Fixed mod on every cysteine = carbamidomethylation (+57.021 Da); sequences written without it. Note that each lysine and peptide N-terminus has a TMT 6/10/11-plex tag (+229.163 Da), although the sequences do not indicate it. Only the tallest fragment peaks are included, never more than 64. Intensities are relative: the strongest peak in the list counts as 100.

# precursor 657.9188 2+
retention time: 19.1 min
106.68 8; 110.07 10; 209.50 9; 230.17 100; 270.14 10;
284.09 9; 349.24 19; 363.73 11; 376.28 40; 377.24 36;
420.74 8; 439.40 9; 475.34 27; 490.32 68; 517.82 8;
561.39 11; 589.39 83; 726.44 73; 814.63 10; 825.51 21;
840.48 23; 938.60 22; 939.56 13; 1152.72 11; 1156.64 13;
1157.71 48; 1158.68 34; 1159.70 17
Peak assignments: 376.28 -> y1; 475.34 -> y2; 825.51 -> y5; 938.60 -> y6; 377.24 -> b1; 490.32 -> b2; 589.39 -> b3; 726.44 -> b4; 363.73 -> b4 2+; 840.48 -> b5; 420.74 -> b5 2+; 939.56 -> b6; 349.24 -> a1; 561.39 -> a3; 110.07 -> Imm-H; 230.17 -> whole tag
Rank 1: FLVHNVK
ID confidence: 99%
Monoisotopic mass: 1313.8225 Da; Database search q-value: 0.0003; From protein: 60S ribosomal protein L32 (RPL32, A0A8V0Z2T8)

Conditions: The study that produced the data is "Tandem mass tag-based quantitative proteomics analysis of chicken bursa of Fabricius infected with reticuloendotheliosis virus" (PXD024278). Organism(s): Gallus gallus. Sample details: strain: specific-pathogen-free chicken; material: bursa of Fabricius; fraction: 8. The sample was digested using trypsin. The peptide ions were fragmented by HCD; the mass spectrometer was Q Exactive Plus.